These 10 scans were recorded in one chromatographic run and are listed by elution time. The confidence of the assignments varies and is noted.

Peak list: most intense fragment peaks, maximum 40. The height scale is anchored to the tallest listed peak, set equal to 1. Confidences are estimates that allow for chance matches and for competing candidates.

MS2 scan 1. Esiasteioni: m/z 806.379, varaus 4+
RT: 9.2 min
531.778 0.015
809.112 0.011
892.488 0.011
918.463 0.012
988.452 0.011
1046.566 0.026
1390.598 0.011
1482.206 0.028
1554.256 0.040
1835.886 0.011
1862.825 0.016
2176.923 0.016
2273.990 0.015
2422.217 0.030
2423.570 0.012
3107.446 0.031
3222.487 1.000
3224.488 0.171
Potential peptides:
  DGSP[Oxidation]GGKGDRGENGSP[Oxidation]GAPGAP[Oxidation]GHP[Oxidation]GPP[Oxidation]GPVGPAGK | 0.15
  DGSP[Oxidation]GGKGDRGENGSP[Oxidation]GAP[Oxidation]GAP[Oxidation]GHPGP[Oxidation]PGPVGPAGK | 0.10
  DGSP[Oxidation]GGKGDRGENGSP[Oxidation]GAP[Oxidation]GAP[Oxidation]GHP[Oxidation]GPPGPVGPAGK | 0.05
  something unlisted | 0.70
These differ only in where the modification sits.
Ions assigned for the leading candidate:
892.488	y10
531.778	y12^2+
1835.886	y21
918.463	y21^2+
1482.206	y33^2+
988.452	y33^3+
3107.446	y35
1554.256	y35^2+
2273.990	b25
3222.487	precursor

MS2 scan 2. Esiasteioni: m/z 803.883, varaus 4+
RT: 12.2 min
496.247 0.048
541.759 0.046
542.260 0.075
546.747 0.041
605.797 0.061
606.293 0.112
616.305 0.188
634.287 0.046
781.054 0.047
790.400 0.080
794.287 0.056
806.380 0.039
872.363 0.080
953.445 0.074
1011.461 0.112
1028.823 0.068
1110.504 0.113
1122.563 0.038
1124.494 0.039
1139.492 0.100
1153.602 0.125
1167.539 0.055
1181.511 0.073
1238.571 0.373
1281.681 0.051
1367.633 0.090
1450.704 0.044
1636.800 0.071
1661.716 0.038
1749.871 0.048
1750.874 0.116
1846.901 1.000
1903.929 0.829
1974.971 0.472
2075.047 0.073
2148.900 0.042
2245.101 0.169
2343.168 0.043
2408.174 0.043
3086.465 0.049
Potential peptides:
  GAP[Oxidation]GEKGEGGP[Oxidation]P[Oxidation]GVAGPP[Oxidation]GGSGPAGP[Oxidation]P[Oxidation]GPQGVKGER | 0.15
  GAP[Oxidation]GEKGEGGP[Oxidation]P[Oxidation]GVAGPP[Oxidation]GGSGPAGPP[Oxidation]GP[Oxidation]QGVKGER | 0.15
  something unlisted | 0.70
These differ only in where the modification sits.
Ions assigned for the leading candidate:
1153.602	y11
790.400	y17^2+
1636.800	y18
1749.871	y19
1846.901	y20
616.305	y20^3+
1903.929	y21
1974.971	y22
1122.563	y25^2+
1028.823	y34^3+
1139.492	b13
1238.571	b14

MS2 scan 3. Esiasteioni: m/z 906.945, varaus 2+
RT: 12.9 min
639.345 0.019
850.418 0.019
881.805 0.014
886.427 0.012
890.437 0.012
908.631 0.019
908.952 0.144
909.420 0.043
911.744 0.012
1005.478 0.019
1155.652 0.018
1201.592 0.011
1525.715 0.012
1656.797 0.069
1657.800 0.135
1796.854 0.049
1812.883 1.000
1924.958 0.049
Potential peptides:
  VGPP[Oxidation]GPSGNAGPP[Oxidation]GPP[Oxidation]GPAGK | 0.30
  something unlisted | 0.70
Ions assigned:
639.345	y7
1656.797	y19
850.418	b10
1812.883	precursor
1657.800	y19 iso1

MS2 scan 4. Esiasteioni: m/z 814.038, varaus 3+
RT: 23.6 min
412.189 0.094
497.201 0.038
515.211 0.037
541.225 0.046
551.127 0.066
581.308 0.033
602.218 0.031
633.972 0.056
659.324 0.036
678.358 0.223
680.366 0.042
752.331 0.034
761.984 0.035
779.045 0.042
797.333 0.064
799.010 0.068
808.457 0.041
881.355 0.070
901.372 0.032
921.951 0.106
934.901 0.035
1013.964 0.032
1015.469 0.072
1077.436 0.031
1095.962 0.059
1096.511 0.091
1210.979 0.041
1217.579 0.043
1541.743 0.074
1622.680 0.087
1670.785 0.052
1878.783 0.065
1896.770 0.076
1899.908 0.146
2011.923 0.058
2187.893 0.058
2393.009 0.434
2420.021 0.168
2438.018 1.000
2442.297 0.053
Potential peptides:
  TFYE[Carbamidomethyl]PGEEITYSC[Carbamidomethyl]KPGYVSR | 0.15
  TFYEPGE[Carbamidomethyl]EITYSC[Carbamidomethyl]KPGYVSR | 0.10
  TFYEPGEE[Carbamidomethyl]ITYSC[Carbamidomethyl]KPGYVSR | 0.10
  something unlisted | 0.65
These differ only in where the modification sits.
Ions assigned for the leading candidate:
581.308	y5
678.358	y6
659.324	y11^2+
921.951	y16^2+
1096.511	y18^2+
412.189	b3
752.331	b6
1541.743	y13-H2O
1670.785	y14-H2O
2011.923	y17-NH3

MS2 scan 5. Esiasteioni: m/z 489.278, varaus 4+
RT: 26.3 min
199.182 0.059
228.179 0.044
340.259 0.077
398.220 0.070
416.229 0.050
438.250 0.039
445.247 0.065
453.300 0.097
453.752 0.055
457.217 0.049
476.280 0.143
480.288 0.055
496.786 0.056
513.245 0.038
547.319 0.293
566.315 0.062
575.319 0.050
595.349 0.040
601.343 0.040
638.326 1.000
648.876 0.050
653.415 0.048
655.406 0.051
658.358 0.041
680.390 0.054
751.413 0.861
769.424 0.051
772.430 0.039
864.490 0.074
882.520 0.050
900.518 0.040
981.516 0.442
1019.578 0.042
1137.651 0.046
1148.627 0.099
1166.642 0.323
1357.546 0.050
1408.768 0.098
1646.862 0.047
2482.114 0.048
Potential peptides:
  FLHN[Deamidated]SILRPSLQASTLR | 0.40
  something unlisted | 0.60
Ions assigned:
476.280	y4
547.319	y5
438.250	y8^2+
398.220	b3
513.245	b4
1166.642	b10
658.358	y6-NH3
1148.627	b10-H2O

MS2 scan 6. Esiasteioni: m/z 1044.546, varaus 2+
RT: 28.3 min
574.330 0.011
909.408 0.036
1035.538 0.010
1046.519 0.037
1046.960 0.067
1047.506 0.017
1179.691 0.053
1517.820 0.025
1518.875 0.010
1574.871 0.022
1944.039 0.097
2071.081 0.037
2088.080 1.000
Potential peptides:
  GSP[Oxidation]GAQGPP[Oxidation]GAPGPLGIAGITGAR | 0.35
  something unlisted | 0.65
Ions assigned:
574.330	y6
1179.691	y13
1574.871	y18
1944.039	y22
909.408	b11
1035.538	precursor-H2O^2+
2088.080	precursor

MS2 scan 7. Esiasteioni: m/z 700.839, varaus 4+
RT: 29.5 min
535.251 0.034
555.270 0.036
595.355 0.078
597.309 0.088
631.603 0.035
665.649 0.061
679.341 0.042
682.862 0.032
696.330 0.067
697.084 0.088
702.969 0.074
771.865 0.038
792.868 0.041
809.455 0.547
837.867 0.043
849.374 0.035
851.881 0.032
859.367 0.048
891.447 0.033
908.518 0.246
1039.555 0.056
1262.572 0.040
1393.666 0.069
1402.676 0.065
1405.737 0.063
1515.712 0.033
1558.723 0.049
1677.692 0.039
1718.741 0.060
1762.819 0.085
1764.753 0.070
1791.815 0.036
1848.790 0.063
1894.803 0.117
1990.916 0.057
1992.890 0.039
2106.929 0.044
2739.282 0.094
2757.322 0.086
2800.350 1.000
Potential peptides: none found

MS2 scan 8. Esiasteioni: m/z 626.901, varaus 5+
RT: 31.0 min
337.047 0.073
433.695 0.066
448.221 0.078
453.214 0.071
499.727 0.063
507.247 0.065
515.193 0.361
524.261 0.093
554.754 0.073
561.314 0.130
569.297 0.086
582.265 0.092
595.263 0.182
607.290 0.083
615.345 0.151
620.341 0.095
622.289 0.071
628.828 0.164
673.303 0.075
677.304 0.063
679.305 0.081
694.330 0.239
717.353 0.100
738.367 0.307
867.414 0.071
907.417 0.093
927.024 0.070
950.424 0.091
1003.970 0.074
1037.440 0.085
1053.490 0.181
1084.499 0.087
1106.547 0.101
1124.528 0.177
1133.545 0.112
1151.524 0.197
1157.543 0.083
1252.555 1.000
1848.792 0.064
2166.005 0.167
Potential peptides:
  C[Carbamidomethyl]SPHLVLSALT[Dehydrated]SDNHGATYAFSGTHYWR | 0.10
  C[Carbamidomethyl]SPHLVLSALTSDNHGAT[Dehydrated]YAFSGTHYWR | 0.10
  C[Carbamidomethyl]SPHLVLSALTSD[Dehydrated]NHGATYAFSGTHYWR | 0.05
  C[Carbamidomethyl]SPHLVLS[Dehydrated]ALTSDNHGATYAFSGTHYWR | 0.05
  something unlisted | 0.70
These differ only in where the modification sits.
Ions assigned for the leading candidate:
524.261	y3
1053.490	y8
1124.528	y9
595.263	b5
694.330	b6
1003.970	b19^2+

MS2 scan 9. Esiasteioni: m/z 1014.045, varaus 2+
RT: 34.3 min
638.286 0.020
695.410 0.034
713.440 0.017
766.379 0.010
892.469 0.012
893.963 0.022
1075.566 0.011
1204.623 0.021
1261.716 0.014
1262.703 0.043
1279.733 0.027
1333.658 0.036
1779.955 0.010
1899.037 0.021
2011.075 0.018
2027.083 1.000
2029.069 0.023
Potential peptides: no confident match

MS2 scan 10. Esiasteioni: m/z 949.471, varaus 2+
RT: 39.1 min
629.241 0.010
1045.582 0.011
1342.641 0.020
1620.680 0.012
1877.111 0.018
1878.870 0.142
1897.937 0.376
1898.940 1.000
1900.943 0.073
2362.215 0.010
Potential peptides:
  [Carbamidomethyl]-EQLKAVMDDFAAFVEK | 0.15
  EQLK[Carbamidomethyl]AVMDDFAAFVEK | 0.10
  E[Carbamidomethyl]QLKAVMDDFAAFVEK | 0.10
  something unlisted | 0.65
These differ only in where the modification sits.
Ions assigned for the leading candidate:
1342.641	y12
1897.937	precursor

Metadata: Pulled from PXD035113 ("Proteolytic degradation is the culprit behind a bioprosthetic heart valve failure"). Taxonomy: Homo sapiens. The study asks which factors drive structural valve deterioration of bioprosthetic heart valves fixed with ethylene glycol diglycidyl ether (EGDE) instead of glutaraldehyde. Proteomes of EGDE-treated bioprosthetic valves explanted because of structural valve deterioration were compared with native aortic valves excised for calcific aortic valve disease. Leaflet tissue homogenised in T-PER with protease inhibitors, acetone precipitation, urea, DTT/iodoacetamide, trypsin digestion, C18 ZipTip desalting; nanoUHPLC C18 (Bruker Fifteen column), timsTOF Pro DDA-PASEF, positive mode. The proteins had been digested by trypsin.